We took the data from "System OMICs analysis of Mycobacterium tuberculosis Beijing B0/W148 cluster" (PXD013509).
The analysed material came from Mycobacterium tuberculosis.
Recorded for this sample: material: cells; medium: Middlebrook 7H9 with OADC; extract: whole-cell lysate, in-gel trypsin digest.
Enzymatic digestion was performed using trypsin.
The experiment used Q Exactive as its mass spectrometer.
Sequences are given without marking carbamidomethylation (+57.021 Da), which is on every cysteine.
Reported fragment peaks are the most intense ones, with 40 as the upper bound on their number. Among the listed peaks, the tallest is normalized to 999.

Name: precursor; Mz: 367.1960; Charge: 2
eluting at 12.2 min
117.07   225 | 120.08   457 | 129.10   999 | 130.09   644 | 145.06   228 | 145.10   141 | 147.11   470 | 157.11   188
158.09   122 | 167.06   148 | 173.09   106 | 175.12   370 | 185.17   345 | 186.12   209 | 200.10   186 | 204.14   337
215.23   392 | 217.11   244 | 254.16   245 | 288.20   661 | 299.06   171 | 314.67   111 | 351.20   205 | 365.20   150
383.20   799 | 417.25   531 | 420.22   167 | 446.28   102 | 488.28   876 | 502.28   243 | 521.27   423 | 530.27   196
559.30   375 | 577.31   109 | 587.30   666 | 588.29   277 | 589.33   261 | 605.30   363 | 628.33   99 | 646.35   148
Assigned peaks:
488.28,y4
288.20,y2
417.25,y3
175.12,y1
589.33,y5
145.06,b2
117.07,a2
157.11,y1-18
646.35,y6
158.09,y1-17
314.67,y6-18^2
628.33,y6-18
Interpretation: SGTAELR
Estimated confidence: 0.99
Close rivals: none
PTMs: none | Monoisotopic mass: 732.3766 Da | Precursor mass error: +1.1 ppm | Share of listed intensity explained: 29% | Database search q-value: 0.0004 | From protein: Chaperone protein HtpG (htpG, P9WMJ7) | Measured neutral mass: 732.377 Da